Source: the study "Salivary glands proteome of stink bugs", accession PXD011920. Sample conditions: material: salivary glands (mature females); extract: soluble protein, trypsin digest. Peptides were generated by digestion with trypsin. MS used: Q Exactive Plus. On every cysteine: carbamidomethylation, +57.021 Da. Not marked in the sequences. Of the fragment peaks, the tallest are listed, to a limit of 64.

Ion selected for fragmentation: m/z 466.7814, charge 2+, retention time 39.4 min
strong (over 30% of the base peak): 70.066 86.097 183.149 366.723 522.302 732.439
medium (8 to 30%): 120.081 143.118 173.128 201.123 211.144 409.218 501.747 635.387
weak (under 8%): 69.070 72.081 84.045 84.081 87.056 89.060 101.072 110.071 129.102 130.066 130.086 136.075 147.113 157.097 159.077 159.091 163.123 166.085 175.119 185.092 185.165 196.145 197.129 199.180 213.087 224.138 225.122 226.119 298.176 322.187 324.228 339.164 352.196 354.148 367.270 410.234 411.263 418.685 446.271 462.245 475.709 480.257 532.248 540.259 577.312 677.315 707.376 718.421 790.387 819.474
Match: ISPLISFR
Confidence: secure, 99%
Modifications: none
Chemical formula: C44H73N11O11
Calculated mass: 931.5491 Da
Explained intensity: 75%
Bonds covered: 7 of 7
Stretches of unproven order: none
Fragment annotation: [(175.12, "y1"), (322.19, "y2"), (409.22, "y3"), (522.30, "y4"), (635.39, "y5"), (732.44, "y6"), (366.72, "y6^2+"), (819.47, "y7"), (201.12, "b2"), (298.18, "b3"), (411.26, "b4"), (173.13, "a2"), (157.10, "int SP-CO"), (183.15, "int PL-CO"), (185.09, "int SP"), (211.14, "int PL"), (324.23, "int PLI"), (70.07, "imm(P)"), (86.10, "imm(L/I)"), (120.08, "imm(F)")]